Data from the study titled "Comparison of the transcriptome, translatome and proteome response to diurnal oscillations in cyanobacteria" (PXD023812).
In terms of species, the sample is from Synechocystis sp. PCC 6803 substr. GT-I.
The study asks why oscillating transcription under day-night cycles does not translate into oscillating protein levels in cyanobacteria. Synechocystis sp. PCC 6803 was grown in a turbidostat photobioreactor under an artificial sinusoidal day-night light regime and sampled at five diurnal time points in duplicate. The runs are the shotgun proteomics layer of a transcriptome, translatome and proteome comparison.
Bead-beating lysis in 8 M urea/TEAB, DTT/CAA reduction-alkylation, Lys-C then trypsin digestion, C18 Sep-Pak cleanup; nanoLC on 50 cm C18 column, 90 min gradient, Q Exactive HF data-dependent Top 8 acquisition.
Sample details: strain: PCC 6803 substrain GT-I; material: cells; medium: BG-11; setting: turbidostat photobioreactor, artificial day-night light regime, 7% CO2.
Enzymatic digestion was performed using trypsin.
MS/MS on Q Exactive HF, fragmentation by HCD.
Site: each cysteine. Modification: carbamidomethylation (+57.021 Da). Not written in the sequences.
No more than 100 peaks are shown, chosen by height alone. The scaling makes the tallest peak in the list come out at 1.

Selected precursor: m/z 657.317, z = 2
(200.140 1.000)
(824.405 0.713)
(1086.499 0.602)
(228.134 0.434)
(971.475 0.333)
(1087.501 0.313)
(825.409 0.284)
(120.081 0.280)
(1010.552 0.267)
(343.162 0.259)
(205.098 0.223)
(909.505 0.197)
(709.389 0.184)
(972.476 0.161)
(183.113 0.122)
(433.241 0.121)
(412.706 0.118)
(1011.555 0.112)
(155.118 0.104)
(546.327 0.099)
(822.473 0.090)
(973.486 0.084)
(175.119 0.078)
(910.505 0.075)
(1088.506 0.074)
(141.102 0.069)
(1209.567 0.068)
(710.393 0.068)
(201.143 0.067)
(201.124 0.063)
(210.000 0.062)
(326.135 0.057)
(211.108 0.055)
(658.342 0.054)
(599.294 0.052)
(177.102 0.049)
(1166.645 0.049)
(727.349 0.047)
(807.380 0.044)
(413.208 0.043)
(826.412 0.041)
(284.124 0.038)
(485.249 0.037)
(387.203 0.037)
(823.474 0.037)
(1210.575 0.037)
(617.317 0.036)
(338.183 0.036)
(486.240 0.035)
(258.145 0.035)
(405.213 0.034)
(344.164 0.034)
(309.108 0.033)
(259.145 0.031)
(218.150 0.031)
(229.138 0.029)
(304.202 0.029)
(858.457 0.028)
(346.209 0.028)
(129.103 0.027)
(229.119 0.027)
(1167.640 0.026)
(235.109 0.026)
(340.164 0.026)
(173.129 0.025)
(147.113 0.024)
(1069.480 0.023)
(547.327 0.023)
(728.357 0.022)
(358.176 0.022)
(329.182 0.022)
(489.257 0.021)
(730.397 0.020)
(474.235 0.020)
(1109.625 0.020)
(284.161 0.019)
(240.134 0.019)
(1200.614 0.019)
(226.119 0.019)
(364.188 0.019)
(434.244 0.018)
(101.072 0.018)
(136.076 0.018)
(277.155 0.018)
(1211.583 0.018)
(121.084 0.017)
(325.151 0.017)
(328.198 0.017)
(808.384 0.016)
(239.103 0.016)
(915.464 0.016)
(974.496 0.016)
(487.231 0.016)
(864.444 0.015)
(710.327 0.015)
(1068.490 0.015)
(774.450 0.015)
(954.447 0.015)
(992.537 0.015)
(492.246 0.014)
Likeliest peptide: NIDFPQNFYR
Estimated probability: 0.99
Other contenders: n/a
Modified residues: none
Chemical formula: C61H84N16O17
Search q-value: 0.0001
Source protein: Slr0038 protein (slr0038, Q55457)
Position in protein: 112-121
Protein's organism: Synechocystis sp.
Observed mass: 1312.619 Da
Stretches of unproven order: N1-I2
Annotated peaks:
- 200.140: a2
- 824.405: y6
- 1086.499: y8
- 228.134: b2
- 971.475: y7
- 1087.501: y8 13C
- 825.409: y6 13C
- 120.081: imm(F)
- 343.162: b3
- 972.476: y7 13C
- 412.706: y6++
- 973.486: y7 13C2
- 175.119: y1
- 1088.506: y8 13C2
- 201.143: a2 13C
- 201.124: internal ID-CO
- 326.135: b3-NH3
- 211.108: b2-NH3
- 599.294: y4
- 727.349: y5
- 807.380: y6-NH3
- 413.208: y6++ 13C
- 826.412: y6 13C2
- 485.249: y3
- 338.183: y2
- 486.240: y7++
- 344.164: b3 13C
- 229.138: b2 13C
- 229.119: internal ID
- 340.164: internal PQN
- 1069.480: y8-NH3
- 728.357: y5 13C
- 226.119: internal PQ
- 101.072: imm(Q)
- 136.076: imm(Y)
- 121.084: imm(F) 13C
- 325.151: b3-H2O
- 808.384: y6-NH3 13C
- 974.496: y7 13C3
- 487.231: internal FPQN
- 710.327: y5-NH3
- 1068.490: y8-H2O
- 954.447: y7-NH3
Probably mixed in: FGVTSLYLSQAK (2+), giving y1 147.113, b2 205.098, y2 218.150, y3 346.209, b4 405.213, y4 433.241, b5 492.246, y5 546.327, y6 709.389, y7 822.473, y8 909.505, y9 1010.552, y10 1109.625, y11 1166.645